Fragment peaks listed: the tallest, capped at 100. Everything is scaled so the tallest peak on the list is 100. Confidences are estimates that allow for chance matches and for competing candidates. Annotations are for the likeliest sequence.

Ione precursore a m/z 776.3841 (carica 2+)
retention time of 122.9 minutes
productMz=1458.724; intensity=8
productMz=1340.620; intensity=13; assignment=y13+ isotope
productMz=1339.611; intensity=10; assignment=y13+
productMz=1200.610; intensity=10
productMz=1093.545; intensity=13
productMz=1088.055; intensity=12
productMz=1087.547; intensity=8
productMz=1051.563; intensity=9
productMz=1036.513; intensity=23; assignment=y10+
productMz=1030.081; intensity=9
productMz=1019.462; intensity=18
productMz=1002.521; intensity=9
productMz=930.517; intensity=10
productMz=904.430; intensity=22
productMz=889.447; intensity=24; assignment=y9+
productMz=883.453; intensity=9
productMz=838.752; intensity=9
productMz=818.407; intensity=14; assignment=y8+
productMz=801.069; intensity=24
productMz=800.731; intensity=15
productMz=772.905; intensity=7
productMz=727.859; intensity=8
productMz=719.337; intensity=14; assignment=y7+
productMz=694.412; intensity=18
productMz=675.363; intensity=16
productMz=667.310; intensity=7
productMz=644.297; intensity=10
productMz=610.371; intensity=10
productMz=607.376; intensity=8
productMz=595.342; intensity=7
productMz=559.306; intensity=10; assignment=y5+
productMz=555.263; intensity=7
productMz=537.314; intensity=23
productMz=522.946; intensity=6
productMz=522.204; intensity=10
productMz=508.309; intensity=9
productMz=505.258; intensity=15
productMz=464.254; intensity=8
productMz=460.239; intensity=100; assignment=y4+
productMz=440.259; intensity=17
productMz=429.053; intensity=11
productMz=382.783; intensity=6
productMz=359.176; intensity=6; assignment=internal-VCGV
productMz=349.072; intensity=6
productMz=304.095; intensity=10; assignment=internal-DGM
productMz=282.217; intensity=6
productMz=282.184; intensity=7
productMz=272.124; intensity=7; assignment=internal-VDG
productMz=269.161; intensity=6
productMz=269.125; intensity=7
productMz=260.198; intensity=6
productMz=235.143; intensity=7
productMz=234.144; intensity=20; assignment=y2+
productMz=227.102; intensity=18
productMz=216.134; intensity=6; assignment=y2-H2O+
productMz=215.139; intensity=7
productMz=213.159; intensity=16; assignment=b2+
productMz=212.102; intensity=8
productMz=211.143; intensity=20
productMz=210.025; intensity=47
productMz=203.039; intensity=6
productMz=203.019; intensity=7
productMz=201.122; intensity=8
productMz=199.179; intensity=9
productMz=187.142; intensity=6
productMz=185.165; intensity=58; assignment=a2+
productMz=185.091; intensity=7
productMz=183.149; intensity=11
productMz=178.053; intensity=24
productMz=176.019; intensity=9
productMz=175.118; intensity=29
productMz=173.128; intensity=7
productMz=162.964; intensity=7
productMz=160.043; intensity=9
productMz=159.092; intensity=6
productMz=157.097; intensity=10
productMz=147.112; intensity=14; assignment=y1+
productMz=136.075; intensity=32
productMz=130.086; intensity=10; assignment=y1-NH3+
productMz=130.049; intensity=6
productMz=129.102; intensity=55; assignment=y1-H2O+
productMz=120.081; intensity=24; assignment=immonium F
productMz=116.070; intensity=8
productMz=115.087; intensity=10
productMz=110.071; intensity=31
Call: IVDGMFAVCGVPESK (confidence 99%)
Formula: C68H110N16O21S2; Intensity explained: 36%; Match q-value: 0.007; Protein match: Histidine--tRNA ligase, mitochondrial (HARS2, P49590); Protein positions: 217-231; Taxon: Homo sapiens; Observed mass: 1550.754 Da

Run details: The study covers Homo sapiens and Mus musculus. Protein cleavage by trypsin. Instrument used: Q Exactive.